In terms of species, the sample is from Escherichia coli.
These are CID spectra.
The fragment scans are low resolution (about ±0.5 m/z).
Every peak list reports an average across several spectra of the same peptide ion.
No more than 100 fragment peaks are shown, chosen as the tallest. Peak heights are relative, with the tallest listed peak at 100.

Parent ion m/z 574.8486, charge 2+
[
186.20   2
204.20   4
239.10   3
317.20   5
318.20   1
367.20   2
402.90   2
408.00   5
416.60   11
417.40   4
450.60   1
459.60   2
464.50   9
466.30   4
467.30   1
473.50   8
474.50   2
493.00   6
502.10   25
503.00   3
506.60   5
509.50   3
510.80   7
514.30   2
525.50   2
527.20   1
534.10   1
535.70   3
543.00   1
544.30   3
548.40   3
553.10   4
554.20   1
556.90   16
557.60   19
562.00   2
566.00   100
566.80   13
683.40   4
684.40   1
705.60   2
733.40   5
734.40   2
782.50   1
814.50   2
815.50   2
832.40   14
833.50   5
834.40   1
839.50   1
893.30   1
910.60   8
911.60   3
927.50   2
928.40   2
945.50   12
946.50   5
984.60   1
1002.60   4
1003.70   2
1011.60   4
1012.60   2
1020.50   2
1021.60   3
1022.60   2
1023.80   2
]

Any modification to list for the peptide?
Nope.

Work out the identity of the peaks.
204.20 [y2]; 317.20 [y3]; 683.40 [y7]; 910.60 [y9]; 1011.60 [y10]; 239.10 [b2]; 466.30 [b4]; 733.40 [b7]; 832.40 [b8]; 416.60 [b8++]; 945.50 [b9]; 1002.60 [b10]; 502.10 [b10++]; 186.20 [y2-H2O]; 814.50 [b8-H2O]; 464.50 [b9-H2O++]; 566.00 [p-H2O++]; 467.30 [b4 isotope]; 684.40 [y7 isotope]; 734.40 [b7 isotope]; 833.50 [b8 isotope]; 911.60 [y9 isotope]; 946.50 [b9 isotope]; 1003.70 [b10 isotope]; 1012.60 [y10 isotope]

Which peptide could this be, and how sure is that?
1) HTARPGIVIGK | secure

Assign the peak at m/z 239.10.
You are looking at b2 at m/z 239.10, which corresponds to the first 2 residues (HT), charge 1+.

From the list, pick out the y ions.
y2, y3, y7, y9 and y10.

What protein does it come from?
Small ribosomal subunit protein uS3 (rpsC, P0A7V3), residues 69 to 79.

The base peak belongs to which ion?
m/z 566.00 = p-H2O++; the whole peptide after loss of water.